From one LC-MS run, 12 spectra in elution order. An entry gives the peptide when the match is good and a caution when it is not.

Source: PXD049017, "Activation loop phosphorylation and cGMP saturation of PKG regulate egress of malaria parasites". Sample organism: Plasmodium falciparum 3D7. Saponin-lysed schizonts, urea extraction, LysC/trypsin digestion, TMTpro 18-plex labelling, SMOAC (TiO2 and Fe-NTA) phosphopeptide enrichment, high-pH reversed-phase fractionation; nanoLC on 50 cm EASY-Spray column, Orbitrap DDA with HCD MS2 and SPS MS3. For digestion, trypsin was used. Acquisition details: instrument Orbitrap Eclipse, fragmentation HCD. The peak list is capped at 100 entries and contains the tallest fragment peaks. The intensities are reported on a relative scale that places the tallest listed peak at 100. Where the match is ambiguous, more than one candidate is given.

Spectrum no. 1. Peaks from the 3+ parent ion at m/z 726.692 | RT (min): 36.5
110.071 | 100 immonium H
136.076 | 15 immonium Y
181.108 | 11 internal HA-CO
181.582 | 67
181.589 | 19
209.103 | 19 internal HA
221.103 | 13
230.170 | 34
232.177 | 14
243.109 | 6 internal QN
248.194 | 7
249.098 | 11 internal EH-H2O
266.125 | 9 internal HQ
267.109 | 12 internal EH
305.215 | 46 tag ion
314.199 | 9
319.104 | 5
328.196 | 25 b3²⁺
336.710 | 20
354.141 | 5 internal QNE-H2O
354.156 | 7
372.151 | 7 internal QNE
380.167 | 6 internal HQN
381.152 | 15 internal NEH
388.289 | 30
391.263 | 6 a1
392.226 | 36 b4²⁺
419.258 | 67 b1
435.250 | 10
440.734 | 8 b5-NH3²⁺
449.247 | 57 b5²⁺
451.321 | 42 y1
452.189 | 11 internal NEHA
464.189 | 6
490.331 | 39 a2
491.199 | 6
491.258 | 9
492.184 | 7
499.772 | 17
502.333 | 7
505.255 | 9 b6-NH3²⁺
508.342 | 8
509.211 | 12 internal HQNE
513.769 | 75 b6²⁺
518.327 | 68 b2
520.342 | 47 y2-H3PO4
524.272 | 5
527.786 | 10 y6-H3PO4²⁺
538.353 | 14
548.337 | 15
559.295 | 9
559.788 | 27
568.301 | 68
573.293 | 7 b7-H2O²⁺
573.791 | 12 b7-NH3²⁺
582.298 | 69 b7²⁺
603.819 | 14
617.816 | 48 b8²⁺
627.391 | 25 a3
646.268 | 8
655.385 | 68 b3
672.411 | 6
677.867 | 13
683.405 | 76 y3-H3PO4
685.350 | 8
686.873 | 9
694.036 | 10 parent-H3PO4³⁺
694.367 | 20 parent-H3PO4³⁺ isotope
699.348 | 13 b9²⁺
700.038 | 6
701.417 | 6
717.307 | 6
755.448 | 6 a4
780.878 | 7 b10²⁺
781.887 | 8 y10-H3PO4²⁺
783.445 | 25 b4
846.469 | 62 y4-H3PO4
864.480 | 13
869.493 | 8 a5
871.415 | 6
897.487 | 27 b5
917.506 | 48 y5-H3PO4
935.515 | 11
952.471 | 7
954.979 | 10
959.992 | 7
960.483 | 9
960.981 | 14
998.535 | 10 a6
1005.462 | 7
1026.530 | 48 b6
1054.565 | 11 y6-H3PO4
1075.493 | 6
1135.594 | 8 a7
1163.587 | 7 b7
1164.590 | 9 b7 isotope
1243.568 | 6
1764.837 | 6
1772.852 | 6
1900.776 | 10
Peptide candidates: {"[TMTpro]-NVHQNEHAYYS[Phospho]K[TMTpro]": "99%"}
Chemical formula: C81[13C]14H143N22[15N]4O30P; Measured neutral mass: 2177.054 Da; Order taken from the database: none

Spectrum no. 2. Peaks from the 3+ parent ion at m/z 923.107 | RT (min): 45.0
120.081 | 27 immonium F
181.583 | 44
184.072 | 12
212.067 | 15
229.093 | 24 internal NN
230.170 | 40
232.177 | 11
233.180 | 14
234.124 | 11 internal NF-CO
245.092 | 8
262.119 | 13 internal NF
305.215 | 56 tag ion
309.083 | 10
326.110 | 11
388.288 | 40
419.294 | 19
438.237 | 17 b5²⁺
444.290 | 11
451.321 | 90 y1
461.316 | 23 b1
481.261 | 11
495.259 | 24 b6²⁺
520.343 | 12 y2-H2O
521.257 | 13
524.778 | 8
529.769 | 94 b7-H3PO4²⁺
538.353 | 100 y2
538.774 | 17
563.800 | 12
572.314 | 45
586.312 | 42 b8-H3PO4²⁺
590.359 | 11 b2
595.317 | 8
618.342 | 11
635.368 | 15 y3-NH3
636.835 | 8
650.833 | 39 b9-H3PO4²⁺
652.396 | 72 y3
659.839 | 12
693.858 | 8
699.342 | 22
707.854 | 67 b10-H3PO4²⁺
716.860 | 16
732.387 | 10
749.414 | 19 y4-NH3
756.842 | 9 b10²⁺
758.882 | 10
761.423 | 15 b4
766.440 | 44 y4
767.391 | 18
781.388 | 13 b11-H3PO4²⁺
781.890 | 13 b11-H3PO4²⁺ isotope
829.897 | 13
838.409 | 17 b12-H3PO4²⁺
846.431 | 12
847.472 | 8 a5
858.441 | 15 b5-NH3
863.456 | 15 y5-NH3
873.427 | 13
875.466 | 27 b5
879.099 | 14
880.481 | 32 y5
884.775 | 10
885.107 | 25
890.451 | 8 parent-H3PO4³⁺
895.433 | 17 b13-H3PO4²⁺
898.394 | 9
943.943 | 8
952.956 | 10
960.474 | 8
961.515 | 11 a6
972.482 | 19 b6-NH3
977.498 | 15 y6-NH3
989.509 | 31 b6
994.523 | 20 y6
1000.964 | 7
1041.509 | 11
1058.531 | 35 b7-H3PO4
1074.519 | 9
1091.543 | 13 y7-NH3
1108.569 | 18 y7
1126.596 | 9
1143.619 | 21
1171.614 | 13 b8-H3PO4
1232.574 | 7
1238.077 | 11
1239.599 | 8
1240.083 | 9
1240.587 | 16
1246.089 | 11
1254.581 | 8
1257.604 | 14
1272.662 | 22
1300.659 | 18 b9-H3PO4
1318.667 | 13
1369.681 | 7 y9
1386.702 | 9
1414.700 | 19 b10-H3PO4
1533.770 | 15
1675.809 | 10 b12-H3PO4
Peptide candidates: {"[TMTpro]-REGNNNS[Phospho]LENFNNNNNSK[TMTpro]": "99%"}
Chemical formula: C97[13C]14H178N33[15N]4O43P; Measured neutral mass: 2766.299 Da; Order taken from the database: G3-N4, S7-E9

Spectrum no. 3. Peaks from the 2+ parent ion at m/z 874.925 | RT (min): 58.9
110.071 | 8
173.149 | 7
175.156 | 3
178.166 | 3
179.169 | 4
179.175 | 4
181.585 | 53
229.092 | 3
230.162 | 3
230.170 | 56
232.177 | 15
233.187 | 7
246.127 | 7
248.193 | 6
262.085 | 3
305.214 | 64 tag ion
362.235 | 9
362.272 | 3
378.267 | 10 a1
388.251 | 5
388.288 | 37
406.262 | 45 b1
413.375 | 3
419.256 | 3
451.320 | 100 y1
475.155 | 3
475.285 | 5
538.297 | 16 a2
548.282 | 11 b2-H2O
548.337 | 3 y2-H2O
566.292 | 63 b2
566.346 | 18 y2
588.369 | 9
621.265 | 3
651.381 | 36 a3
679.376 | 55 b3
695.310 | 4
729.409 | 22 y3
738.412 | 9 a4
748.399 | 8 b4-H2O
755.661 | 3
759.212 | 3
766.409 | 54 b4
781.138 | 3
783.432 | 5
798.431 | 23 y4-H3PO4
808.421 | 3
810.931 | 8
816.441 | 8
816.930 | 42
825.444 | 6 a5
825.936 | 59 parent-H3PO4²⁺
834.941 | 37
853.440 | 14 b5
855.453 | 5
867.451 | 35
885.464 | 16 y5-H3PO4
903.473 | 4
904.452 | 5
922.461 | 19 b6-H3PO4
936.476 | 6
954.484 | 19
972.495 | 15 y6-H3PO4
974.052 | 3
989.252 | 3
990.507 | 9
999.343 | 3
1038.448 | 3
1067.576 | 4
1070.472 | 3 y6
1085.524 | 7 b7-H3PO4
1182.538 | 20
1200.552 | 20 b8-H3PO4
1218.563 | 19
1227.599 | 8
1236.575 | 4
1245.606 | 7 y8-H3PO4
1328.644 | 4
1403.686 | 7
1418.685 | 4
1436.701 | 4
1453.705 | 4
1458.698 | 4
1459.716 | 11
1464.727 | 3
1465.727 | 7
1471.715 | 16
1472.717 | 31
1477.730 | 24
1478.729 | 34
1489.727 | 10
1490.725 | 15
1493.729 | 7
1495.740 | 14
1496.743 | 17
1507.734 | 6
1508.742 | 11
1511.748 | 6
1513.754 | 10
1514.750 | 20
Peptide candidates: {"[TMTpro]-TC[Carbamidomethyl]ISSS[Phospho]YDK[TMTpro]": "95%"}
Chemical formula: C59[13C]14H120N13[15N]4O27PS; Measured neutral mass: 1747.835 Da; Order taken from the database: none

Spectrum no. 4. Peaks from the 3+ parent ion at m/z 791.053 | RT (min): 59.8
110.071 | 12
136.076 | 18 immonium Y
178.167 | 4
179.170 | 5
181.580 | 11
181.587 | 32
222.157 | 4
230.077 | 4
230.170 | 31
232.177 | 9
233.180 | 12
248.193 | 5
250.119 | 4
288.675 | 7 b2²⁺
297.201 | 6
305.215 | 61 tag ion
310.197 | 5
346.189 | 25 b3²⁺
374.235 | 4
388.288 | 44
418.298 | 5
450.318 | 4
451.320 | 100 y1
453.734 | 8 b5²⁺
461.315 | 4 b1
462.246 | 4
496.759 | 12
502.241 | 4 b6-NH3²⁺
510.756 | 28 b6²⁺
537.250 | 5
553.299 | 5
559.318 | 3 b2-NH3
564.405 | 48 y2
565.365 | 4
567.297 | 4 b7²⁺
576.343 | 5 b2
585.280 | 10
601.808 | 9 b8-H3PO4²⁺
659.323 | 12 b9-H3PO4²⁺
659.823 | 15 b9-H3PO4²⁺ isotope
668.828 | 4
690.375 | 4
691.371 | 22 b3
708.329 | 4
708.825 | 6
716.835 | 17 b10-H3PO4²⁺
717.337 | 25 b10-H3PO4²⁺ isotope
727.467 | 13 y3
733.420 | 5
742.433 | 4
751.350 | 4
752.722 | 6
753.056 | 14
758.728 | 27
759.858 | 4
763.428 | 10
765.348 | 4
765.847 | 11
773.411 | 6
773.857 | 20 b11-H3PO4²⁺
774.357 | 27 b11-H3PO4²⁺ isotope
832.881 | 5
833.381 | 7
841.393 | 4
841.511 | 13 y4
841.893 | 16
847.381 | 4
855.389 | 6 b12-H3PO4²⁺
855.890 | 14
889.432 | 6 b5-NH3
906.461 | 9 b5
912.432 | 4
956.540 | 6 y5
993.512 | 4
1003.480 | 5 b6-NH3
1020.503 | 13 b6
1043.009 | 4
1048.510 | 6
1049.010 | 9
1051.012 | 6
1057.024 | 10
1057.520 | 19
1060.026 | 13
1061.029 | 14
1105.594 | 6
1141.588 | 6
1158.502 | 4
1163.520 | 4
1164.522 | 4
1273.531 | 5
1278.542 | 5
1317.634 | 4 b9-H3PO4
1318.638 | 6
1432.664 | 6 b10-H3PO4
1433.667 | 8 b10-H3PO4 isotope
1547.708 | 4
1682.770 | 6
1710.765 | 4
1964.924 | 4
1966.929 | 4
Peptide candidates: {"[TMTpro]-RDDTNNIS[Phospho]DDNYIK[TMTpro]": "99%"}
Chemical formula: C84[13C]14H158N23[15N]4O38P; Measured neutral mass: 2370.137 Da; Order taken from the database: T4-N5, S8-D9

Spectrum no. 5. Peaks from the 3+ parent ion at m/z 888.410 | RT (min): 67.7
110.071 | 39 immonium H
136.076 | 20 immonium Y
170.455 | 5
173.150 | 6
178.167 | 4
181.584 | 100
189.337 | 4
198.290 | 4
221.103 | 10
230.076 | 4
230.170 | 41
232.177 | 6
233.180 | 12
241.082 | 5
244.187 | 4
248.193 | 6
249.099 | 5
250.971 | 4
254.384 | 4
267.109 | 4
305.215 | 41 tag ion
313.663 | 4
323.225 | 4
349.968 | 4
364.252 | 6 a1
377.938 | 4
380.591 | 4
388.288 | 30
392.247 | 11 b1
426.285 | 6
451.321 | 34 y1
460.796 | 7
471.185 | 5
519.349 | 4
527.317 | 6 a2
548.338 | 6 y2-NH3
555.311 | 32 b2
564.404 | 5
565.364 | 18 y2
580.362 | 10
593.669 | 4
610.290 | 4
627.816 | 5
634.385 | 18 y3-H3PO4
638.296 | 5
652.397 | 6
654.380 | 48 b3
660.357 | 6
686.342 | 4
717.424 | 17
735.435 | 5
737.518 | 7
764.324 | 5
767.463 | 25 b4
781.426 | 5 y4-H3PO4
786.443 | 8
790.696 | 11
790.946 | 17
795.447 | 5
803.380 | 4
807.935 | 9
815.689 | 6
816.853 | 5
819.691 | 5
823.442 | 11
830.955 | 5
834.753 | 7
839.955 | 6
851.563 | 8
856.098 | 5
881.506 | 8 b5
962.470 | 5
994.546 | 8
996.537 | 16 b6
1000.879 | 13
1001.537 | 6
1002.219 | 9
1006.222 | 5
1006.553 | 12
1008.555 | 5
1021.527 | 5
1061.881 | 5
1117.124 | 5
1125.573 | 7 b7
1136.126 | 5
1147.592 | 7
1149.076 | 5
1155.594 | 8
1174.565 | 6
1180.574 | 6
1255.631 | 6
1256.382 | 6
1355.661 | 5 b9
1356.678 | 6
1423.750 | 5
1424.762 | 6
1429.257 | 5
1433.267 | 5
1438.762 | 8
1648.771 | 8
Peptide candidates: {"[TMTpro]-SYVLNDEETYEHM[Oxidation]S[Phospho]NK[TMTpro]": "90%", "[TMTpro]-SYVLNDEETY[Phospho]EHM[Oxidation]SNK[TMTpro]": "5%"}
Same sequence; the site is what is uncertain.
Chemical formula: C99[13C]14H174N23[15N]4O42PS; Measured neutral mass: 2662.208 Da; Order taken from the database: E8-T9, Y10-S14

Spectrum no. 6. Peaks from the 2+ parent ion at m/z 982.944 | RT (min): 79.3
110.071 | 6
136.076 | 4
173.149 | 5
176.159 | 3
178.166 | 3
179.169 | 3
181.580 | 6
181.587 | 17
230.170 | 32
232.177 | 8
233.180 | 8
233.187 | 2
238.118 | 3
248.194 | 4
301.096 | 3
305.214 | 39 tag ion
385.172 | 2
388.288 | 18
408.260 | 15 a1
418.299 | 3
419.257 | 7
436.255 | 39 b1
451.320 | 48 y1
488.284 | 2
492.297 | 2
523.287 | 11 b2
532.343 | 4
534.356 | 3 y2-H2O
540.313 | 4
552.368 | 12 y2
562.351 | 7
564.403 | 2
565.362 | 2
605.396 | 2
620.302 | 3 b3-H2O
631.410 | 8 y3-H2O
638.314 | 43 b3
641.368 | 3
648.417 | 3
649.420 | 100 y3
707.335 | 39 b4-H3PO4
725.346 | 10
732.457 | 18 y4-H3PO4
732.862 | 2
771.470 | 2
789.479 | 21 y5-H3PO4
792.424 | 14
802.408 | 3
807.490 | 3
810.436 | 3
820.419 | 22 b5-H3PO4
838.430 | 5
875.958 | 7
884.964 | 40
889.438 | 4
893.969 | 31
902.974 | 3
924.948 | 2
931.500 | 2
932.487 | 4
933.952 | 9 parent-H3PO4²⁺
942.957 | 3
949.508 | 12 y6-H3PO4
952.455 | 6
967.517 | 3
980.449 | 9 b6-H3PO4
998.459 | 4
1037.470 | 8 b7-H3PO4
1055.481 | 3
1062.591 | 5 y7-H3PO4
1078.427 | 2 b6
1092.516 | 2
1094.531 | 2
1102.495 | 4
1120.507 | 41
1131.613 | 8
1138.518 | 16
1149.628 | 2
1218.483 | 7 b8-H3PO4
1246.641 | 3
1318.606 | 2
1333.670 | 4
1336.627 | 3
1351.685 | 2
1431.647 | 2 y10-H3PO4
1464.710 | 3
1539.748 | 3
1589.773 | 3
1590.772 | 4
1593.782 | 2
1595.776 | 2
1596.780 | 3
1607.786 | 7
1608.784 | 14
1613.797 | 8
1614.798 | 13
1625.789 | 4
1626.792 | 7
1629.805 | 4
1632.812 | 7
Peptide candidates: {"[TMTpro]-MSDS[Phospho]IC[Carbamidomethyl]GT[Phospho]PTK[TMTpro]": "99%"}
Chemical formula: C63[13C]14H133N15[15N]4O31P2S2; Measured neutral mass: 1963.873 Da; Order taken from the database: S4-C6, G7-T8

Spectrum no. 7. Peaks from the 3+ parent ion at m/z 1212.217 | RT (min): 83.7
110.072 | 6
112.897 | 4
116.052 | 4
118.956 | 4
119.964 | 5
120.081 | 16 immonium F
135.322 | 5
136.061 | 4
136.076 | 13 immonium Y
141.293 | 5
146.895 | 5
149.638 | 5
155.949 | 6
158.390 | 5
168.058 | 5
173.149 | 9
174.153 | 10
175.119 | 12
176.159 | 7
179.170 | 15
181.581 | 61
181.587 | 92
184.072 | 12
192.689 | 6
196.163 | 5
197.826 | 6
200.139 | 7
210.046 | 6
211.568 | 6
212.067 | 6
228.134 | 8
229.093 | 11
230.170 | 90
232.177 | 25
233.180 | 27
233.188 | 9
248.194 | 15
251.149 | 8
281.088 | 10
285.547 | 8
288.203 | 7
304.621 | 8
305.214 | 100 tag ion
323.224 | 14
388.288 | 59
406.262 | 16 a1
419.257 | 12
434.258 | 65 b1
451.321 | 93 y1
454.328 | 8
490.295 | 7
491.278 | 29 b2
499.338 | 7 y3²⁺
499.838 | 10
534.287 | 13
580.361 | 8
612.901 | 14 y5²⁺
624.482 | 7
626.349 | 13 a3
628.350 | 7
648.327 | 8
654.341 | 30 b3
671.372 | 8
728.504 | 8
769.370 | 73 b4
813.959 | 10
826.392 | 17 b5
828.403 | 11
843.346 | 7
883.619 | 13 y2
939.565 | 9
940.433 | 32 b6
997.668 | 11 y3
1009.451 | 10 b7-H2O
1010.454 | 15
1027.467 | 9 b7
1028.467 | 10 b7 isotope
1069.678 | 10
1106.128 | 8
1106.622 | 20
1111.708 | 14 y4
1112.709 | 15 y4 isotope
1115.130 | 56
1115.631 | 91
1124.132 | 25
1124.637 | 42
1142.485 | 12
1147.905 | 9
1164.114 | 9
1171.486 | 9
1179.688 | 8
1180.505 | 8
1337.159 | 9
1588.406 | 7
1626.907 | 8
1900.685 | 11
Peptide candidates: {"[TMTpro]-EGYDGNSC[Carbamidomethyl]FS[Phospho]S[Phospho]NNIGNDDINNK[TMTpro]K[TMTpro]": "90%", "[TMTpro]-EGYDGNS[Phospho]C[Carbamidomethyl]FS[Phospho]SNNIGNDDINNK[TMTpro]K[TMTpro]": "5%"}
Same sequence; the site is what is uncertain.
Chemical formula: C127[13C]21H233N35[15N]6O58P2S; Measured neutral mass: 3633.629 Da; Order taken from the database: C8-D18

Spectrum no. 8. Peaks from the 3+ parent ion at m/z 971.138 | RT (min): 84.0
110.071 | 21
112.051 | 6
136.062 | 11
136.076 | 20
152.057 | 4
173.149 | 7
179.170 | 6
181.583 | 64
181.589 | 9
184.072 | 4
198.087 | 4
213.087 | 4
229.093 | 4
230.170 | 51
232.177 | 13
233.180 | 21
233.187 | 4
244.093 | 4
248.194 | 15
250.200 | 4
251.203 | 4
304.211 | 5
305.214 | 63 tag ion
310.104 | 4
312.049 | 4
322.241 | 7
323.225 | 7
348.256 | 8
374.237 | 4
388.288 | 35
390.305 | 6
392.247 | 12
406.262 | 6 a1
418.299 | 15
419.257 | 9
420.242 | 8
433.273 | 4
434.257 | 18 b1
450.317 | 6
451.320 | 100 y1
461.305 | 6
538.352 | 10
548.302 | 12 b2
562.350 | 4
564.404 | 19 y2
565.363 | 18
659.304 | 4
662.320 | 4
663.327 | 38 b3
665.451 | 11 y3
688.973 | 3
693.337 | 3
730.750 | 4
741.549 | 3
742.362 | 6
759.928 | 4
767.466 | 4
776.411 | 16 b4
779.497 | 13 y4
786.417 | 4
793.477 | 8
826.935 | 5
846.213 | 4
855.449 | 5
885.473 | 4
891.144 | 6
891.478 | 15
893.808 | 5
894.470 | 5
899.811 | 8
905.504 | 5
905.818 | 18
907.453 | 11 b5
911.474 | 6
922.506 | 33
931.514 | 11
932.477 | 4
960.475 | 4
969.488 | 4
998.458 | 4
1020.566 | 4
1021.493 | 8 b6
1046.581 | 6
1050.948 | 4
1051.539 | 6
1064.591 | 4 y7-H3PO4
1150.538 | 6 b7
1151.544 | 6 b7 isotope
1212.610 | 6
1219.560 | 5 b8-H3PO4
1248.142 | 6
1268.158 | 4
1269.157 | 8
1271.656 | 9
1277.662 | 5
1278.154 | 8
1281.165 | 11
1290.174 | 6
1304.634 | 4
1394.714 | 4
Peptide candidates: {"[TMTpro]-ENDLMNES[Phospho]K[TMTpro]TS[Phospho]DNTIK[TMTpro]": "65%", "[TMTpro]-ENDLMNES[Phospho]K[TMTpro]T[Phospho]SDNTIK[TMTpro]": "30%"}
Same sequence; the site is what is uncertain.
Measured neutral mass: 2910.392 Da

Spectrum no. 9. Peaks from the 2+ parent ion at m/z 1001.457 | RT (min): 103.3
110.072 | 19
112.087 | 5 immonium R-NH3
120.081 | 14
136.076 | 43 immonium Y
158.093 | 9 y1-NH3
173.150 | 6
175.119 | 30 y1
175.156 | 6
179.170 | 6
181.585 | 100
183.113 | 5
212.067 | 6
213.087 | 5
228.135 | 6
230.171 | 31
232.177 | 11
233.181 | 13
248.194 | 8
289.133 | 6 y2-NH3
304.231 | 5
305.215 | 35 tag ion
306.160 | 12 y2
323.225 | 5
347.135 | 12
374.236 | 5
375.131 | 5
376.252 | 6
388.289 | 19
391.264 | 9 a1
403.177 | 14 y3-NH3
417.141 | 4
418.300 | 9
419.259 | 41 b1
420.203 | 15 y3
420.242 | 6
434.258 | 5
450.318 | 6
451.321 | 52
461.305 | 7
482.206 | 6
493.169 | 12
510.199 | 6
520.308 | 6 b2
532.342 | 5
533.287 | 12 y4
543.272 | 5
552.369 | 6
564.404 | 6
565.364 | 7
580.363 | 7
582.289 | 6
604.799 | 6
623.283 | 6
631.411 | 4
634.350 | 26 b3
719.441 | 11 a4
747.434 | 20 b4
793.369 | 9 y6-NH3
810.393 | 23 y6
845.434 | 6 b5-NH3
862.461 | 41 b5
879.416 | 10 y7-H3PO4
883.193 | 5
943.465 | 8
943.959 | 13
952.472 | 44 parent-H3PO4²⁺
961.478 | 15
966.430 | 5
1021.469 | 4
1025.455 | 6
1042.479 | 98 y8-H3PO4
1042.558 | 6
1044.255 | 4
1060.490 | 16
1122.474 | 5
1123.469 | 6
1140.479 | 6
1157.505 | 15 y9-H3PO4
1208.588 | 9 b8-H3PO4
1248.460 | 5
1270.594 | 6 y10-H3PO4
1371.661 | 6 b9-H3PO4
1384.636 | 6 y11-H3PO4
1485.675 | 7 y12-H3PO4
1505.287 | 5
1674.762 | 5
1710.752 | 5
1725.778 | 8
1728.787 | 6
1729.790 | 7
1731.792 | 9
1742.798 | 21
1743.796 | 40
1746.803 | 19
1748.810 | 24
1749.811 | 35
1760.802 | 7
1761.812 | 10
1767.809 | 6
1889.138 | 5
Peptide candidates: {"[TMTpro]-NTNLDYS[Phospho]NYLNMR": "99%"}
Chemical formula: C76[13C]7H130N21[15N]2O30PS; Measured neutral mass: 2000.899 Da; Order taken from the database: Y6-S7, N8-Y9

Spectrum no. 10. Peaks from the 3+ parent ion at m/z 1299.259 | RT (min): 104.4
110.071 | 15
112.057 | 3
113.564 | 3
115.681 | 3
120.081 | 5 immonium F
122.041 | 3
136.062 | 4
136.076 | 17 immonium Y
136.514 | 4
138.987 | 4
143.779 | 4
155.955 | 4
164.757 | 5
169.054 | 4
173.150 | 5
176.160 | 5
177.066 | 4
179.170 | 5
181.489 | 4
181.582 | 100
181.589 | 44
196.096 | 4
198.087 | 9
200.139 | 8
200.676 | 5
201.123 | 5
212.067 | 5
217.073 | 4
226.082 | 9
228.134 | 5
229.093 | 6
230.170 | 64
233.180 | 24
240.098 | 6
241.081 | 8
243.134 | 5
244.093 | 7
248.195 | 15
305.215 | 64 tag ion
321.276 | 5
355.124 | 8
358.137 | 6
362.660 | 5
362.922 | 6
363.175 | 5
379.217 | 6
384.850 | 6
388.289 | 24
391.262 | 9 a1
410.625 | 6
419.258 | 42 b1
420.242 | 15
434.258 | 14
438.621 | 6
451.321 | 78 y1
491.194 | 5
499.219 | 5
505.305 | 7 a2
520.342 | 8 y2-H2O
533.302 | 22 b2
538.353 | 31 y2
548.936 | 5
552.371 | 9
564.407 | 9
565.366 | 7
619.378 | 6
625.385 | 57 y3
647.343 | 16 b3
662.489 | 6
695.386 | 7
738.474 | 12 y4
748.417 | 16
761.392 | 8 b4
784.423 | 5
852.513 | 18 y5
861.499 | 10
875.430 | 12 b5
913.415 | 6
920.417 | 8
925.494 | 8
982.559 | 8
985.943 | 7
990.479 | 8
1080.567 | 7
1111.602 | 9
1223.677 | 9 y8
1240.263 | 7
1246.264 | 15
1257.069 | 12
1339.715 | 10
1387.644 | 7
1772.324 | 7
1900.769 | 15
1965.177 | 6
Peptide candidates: {"[TMTpro]-NNNNNNS[Phospho]FYNM[Oxidation]RDDTELTDIEENISSK[TMTpro]": "65%", "[TMTpro]-NNNNNNSFYNM[Oxidation]RDDTELT[Phospho]DIEENISSK[TMTpro]": "10%", "[TMTpro]-NNNNNNSFY[Phospho]NM[Oxidation]RDDTELTDIEENISSK[TMTpro]": "10%", "[TMTpro]-NNNNNNSFYNM[Oxidation]RDDT[Phospho]ELTDIEENISSK[TMTpro]": "5%"}
Same sequence; the site is what is uncertain.
Measured neutral mass: 3894.755 Da

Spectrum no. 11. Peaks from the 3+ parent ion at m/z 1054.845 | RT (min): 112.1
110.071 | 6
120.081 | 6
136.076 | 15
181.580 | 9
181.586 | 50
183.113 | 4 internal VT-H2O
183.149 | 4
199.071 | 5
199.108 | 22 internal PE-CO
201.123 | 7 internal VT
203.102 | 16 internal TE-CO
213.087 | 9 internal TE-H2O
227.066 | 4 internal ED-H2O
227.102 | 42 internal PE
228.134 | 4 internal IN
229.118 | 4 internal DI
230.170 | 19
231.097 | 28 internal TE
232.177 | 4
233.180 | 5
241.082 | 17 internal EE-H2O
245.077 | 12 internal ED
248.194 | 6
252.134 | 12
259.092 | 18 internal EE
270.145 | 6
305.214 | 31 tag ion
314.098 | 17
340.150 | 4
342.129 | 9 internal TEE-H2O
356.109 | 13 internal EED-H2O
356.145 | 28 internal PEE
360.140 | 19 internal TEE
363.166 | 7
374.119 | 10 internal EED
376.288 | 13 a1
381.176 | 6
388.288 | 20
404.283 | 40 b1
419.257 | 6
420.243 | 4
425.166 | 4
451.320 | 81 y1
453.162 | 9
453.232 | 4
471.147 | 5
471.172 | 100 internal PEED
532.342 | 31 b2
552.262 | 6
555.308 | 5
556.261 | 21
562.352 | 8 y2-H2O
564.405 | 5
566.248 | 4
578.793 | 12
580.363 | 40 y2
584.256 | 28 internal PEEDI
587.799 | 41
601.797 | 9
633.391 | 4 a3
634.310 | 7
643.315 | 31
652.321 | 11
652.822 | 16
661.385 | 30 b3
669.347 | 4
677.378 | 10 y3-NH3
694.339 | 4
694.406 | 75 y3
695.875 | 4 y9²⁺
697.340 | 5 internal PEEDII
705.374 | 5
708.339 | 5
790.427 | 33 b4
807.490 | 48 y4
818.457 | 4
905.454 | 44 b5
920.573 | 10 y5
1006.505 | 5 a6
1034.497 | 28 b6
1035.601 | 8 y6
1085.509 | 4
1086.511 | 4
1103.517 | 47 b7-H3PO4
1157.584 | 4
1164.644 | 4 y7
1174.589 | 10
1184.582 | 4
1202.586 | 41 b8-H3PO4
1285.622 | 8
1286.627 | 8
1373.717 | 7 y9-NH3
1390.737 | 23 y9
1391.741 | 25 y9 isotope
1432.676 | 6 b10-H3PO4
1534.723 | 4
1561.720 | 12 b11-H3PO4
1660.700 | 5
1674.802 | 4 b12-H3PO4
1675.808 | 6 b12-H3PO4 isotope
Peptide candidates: {"[TMTpro]-VQEEDES[Phospho]VTEELPEEDIINEK[TMTpro]": "99%"}
Chemical formula: C119[13C]14H215N26[15N]4O55P; Measured neutral mass: 3161.513 Da; Order taken from the database: S7-L12, P13-E14

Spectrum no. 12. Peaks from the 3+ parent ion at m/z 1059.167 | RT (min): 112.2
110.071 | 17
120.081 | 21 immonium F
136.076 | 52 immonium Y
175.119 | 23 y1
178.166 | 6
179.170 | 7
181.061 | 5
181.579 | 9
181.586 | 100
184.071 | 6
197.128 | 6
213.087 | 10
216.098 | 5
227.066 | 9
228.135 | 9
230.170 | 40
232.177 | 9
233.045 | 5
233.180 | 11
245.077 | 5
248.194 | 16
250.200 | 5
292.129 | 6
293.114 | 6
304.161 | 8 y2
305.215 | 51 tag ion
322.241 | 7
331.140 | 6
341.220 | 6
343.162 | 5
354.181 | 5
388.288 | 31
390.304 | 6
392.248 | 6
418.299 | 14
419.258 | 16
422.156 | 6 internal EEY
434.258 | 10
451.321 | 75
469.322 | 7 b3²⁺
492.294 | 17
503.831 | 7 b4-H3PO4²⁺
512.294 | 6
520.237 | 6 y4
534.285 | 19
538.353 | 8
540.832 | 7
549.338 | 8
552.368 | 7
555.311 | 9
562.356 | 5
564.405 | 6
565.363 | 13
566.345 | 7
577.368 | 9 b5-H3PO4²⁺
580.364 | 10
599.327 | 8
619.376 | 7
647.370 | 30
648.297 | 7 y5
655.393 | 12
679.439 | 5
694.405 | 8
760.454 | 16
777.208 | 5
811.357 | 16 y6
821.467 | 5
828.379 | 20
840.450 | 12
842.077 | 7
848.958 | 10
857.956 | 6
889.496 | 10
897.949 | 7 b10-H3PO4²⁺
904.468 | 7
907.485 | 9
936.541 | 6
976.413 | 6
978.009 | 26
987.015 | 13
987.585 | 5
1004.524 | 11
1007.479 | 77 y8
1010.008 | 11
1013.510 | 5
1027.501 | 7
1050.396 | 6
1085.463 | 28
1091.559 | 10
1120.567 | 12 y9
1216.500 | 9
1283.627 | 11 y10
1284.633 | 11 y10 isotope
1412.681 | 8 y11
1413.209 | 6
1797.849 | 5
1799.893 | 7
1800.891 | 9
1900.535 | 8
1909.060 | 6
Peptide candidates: {"[TMTpro]-K[TMTpro]TVS[Phospho]FSS[Phospho]EEEYIPVYQSEER": "50%", "[TMTpro]-K[TMTpro]TVS[Phospho]FS[Phospho]SEEEYIPVYQSEER": "45%"}
Same sequence; the site is what is uncertain.
Measured neutral mass: 3174.479 Da